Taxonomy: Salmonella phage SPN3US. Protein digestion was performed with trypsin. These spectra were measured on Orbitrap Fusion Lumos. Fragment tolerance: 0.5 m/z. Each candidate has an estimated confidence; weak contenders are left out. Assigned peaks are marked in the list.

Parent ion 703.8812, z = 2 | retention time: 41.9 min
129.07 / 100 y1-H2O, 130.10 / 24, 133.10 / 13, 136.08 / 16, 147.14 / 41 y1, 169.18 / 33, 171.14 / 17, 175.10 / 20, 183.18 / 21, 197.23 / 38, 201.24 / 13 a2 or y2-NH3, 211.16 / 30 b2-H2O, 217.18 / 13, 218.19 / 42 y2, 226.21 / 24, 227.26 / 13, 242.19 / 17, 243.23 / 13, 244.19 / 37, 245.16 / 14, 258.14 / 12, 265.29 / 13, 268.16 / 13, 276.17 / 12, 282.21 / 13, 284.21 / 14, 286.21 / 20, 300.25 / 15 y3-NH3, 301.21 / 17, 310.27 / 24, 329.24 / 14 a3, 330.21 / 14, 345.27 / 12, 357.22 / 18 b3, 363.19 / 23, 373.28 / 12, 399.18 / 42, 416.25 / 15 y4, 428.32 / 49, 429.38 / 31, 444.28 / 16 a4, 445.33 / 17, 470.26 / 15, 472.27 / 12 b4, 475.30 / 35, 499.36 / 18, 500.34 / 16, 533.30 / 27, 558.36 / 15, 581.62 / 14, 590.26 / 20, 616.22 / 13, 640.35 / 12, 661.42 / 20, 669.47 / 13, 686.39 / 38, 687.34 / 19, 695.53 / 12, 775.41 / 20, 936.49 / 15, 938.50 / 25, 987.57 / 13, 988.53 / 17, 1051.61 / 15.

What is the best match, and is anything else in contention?
LDKDTTGLM(ox)VVAK - high, 99%

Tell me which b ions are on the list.
b3 and b4.

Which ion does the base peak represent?
m/z 129.07 represents y1-H2O, namely the last residue (K), charge 1+ after loss of water.

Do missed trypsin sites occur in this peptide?
It contains 1, located after K3.

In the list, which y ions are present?
y1, y2 and y4.